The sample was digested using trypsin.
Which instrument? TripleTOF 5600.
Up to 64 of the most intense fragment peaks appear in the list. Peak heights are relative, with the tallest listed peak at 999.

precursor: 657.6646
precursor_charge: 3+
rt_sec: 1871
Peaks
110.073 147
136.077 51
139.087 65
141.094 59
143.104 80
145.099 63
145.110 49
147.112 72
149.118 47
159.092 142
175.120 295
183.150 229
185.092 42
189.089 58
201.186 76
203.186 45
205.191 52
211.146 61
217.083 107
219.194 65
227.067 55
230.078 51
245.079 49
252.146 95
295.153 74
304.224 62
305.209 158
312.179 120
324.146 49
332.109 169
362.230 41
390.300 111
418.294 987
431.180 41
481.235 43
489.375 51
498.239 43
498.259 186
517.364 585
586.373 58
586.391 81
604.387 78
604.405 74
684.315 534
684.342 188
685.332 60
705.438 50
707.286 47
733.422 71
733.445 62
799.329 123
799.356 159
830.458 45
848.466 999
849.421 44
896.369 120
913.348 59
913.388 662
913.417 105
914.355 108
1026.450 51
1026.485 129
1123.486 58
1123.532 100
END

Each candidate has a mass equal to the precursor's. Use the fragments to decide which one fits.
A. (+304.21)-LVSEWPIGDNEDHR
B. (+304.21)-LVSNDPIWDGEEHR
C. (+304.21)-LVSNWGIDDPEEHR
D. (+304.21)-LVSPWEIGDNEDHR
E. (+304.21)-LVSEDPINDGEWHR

Chosen: E ((+304.21)-LVSEDPINDGEWHR). b and y ions matched: 7 for A, 6 for B, 6 for C, 6 for D and 13 for E.

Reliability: 0.99
Matched peaks: 175.12 -> y1; 312.18 -> y2; 498.26 -> y3; 684.32 -> y5; 799.36 -> y6; 913.39 -> y7; 1026.49 -> y8; 1123.53 -> y9; 418.29 -> b1; 517.36 -> b2; 604.41 -> b3; 733.45 -> b4; 848.47 -> b5; 295.15 -> y2-NH3; 481.24 -> y3-NH3; 896.37 -> y7-NH3; 586.39 -> b3-H2O; 830.46 -> b5-H2O; 390.30 -> a1; 489.38 -> a2; 183.15 -> PI-CO internal; 189.09 -> SE-CO internal; 211.15 -> PI internal; 217.08 -> SE internal; 227.07 -> ED-H2O internal; 230.08 -> ND internal; 245.08 -> ED internal; 324.15 -> WH internal; 332.11 -> SED internal; 431.18 -> VSED internal; 110.07 -> H immonium; 159.09 -> W immonium